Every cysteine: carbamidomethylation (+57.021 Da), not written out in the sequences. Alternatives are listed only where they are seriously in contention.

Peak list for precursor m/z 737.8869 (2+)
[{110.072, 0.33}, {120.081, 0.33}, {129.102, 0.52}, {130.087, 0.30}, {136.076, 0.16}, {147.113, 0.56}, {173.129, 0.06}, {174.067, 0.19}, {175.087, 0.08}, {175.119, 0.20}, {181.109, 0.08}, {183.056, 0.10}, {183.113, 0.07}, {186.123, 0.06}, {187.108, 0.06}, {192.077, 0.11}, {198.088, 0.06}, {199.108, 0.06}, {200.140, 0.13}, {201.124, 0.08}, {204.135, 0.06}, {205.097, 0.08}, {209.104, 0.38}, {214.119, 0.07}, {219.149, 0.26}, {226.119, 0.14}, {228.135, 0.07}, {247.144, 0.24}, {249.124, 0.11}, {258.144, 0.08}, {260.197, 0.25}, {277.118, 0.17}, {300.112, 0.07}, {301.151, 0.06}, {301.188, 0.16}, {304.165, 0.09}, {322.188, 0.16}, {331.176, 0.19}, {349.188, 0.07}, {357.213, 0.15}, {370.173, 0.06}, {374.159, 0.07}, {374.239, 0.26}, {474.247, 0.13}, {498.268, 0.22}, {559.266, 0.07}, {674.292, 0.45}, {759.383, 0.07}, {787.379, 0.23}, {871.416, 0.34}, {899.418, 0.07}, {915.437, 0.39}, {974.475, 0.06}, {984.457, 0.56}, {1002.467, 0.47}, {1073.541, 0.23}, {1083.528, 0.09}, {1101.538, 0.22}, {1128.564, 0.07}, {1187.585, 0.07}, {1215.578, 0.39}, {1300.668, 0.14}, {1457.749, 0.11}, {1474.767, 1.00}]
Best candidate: CRLEDLQSVNLK, firm, 99%
Modified residues: only the fixed ones
Monoisotopic mass: 1473.7610 Da
Precursor mass error: -1.2 ppm
Observed mass: 1473.759 Da
Peak assignments:
| m/z | ion |
|---|---|
| 147.113 | y1 |
| 260.197 | y2 |
| 374.239 | y3 |
| 559.266 | b4 |
| 674.292 | b5 |
| 787.379 | b6 |
| 915.437 | b7 |
| 1002.467 | b8 |
| 1101.538 | b9 |
| 1215.578 | b10 |
| 129.102 | y1-H2O |
| 130.087 | y1-NH3 |
| 357.213 | y3-NH3 |
| 300.112 | b2-NH3 |
| 984.457 | b8-H2O |
| 1083.528 | b9-H2O |
| 759.383 | a6 |
| 974.475 | a8 |
| 1073.541 | a9 |
| 1187.585 | a10 |
| 1474.767 | parent |
| 301.151 | internal SVN |

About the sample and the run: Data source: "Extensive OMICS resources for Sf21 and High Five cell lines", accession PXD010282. Organisms in this study: Spodoptera frugiperda and Trichoplusia ni. Recorded for this sample: strain: Sf21; material: cells; extract: tryptic peptides, high pH reversed-phase prefractionated; method: MaxQuant Andromeda peak list, HCD FTMS. Digestion was done with trypsin. Processing: isotope clusters collapsed and converted to charge 1; other peaks left as measured.